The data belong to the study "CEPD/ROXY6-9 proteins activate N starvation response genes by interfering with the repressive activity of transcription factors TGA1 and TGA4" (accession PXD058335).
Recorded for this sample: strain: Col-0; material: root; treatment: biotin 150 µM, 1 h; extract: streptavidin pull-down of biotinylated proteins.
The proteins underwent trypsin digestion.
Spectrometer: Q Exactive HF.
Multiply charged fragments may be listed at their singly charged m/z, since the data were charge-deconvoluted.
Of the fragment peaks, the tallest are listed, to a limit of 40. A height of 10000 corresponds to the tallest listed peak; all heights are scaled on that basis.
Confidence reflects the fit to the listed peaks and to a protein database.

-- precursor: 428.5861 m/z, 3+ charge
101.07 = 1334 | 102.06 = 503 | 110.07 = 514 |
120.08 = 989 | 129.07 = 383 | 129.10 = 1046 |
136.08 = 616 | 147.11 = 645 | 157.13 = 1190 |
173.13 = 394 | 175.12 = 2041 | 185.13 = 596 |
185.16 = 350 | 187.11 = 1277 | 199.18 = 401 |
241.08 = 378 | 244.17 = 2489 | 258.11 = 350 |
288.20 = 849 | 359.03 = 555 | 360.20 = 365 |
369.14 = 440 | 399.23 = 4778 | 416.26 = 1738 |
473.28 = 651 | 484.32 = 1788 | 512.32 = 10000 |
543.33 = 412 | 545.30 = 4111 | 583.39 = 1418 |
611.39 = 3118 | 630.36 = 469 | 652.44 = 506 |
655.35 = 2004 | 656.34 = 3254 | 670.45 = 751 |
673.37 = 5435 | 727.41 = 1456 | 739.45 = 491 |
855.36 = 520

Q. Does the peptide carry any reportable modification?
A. None to report.

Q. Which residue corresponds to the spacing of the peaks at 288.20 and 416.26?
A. Gap 128.06: glutamine (Q), residue mass 128.06.

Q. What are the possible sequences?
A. RLELVQEQIR
Match confidence: 0.99

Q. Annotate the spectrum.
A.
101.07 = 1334 [imm(Q)] | 102.06 = 503 [imm(E)] | 110.07 = 514 [?] |
120.08 = 989 [?] | 129.07 = 383 [?] | 129.10 = 1046 [?] |
136.08 = 616 [?] | 147.11 = 645 [?] | 157.13 = 1190 [?] |
173.13 = 394 [?] | 175.12 = 2041 [y_1] | 185.13 = 596 [?] |
185.16 = 350 [?] | 187.11 = 1277 [?] | 199.18 = 401 [?] |
241.08 = 378 [?] | 244.17 = 2489 [?] | 258.11 = 350 [QE internal] |
288.20 = 849 [y_2] | 359.03 = 555 [?] | 360.20 = 365 [?] |
369.14 = 440 [?] | 399.23 = 4778 [b_3] | 416.26 = 1738 [y_3] |
473.28 = 651 [?] | 484.32 = 1788 [a_4] | 512.32 = 10000 [b_4] |
543.33 = 412 [?] | 545.30 = 4111 [y_4] | 583.39 = 1418 [a_5] |
611.39 = 3118 [b_5] | 630.36 = 469 [?] | 652.44 = 506 [?] |
655.35 = 2004 [y_5-H2O] | 656.34 = 3254 [y_5-NH3] | 670.45 = 751 [?] |
673.37 = 5435 [y_5] | 727.41 = 1456 [?] | 739.45 = 491 [b_6] |
855.36 = 520 [?]

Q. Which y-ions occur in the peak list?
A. y1, y2, y3, y4 and y5.

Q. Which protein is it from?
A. Probable transcription factor At3g04930 (At3g04930, Q9CAV7), residues 434 to 443; the same sequence is also encoded elsewhere (other genes: 7).